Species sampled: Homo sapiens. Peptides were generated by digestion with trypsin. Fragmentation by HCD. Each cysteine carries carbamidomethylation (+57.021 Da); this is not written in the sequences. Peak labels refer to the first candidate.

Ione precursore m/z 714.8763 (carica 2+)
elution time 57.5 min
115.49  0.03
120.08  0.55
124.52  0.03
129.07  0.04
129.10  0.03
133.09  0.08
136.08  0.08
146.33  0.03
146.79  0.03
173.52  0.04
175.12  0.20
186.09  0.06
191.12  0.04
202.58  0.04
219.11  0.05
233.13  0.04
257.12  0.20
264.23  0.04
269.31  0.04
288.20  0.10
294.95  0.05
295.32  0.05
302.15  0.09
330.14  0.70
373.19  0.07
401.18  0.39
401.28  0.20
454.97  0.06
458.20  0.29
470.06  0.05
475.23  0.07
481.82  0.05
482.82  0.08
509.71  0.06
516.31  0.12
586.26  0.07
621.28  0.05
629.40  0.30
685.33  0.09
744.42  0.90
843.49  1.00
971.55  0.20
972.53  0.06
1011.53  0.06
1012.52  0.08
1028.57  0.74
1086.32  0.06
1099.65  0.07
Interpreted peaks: imm(F) = 120.08 | AG internal = 129.07 | y1 = 175.12 | GQ internal = 186.09 | AF-CO internal = 191.12 | AF internal = 219.11 | AGQ internal = 257.12 | y2 = 288.20 | a3 = 302.15 | b3 = 330.14 | a4 = 373.19 | b4 = 401.18 | y3 = 401.28 | b5 = 458.20 | y4 = 516.31 | b6 = 586.26 | y5 = 629.40 | b7 = 685.33 | y6 = 744.42 | y7 = 843.49 | y8 = 971.55 | y9 = 1028.57
Best candidate: [Gln->pyro-Glu]-QAFAGQVDLDLLR
Certainty: 0.99
Modified residues: cyclisation to pyroglutamate on the N-terminus
Molecular formula: C64H101N17O20
Theoretical neutral mass: 1427.7409 Da
Mass error: -2.0 ppm
Matched intensity: 82%
Order not fixed by the main ion series: Q1-F3